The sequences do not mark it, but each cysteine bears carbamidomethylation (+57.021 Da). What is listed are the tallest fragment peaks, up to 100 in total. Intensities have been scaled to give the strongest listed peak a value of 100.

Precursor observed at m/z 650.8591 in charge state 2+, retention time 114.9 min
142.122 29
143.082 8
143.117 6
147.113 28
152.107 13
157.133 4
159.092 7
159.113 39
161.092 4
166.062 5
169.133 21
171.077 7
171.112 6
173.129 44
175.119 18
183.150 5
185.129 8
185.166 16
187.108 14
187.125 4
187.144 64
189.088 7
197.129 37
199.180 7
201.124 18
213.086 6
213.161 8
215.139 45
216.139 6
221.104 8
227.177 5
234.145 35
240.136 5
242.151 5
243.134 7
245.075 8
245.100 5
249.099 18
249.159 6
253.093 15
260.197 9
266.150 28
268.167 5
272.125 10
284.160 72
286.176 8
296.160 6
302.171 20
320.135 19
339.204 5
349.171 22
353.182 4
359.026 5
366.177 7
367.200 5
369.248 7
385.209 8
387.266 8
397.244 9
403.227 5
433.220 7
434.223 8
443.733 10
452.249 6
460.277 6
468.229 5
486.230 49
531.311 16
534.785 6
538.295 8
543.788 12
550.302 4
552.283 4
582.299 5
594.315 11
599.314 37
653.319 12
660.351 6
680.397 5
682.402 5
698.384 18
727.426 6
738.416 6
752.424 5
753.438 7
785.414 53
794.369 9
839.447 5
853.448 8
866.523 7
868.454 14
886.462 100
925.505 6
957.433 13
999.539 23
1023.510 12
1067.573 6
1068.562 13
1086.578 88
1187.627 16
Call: LTSLTSVLHDSK (confidence 99%)
Elemental formula: C56H97N15O20
Monoisotopic mass: 1299.7034 Da
Error: +0.2 ppm
Intensity explained: 64%
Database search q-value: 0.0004
Termini: one end was not made by the enzyme
Residues the ladder does not order: none
Assigned peaks: 147.113 is y1, 159.113 is int SV-CO, 161.092 is int TS-CO, 171.077 is int TS-H2O, 173.129 is int SL-CO, 185.166 is int VL-CO, 187.108 is int SV, 187.144 is a2, 189.088 is int TS, 197.129 is b2-H2O, 201.124 is int SL, 213.161 is int VL, 215.139 is b2, 234.145 is y2, 253.093 is int HD, 284.160 is b3-H2O, 302.171 is b3, 349.171 is y3, 366.177 is int LHD, 397.244 is b4-H2O, 443.733 is y8 2+, 486.230 is y4, 534.785 is y10-H2O 2+, 543.788 is y10 2+, 594.315 is y11 2+, 599.314 is y5, 698.384 is y6, 785.414 is y7, 868.454 is y8-H2O, 886.462 is y8, 999.539 is y9, 1067.573 is b10, 1068.562 is y10-H2O, 1086.578 is y10, 1187.627 is y11

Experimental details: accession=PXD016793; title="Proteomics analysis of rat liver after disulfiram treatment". This one is from Rattus norvegicus. Conditions of this sample: strain: Sprague-Dawley; material: liver; treatment: none (standard diet alone); dose: 0 mg/kg body weight; medium: standard diet; time: 12 weeks. The proteins had been digested by trypsin. Instrument and fragmentation method: Q Exactive, HCD.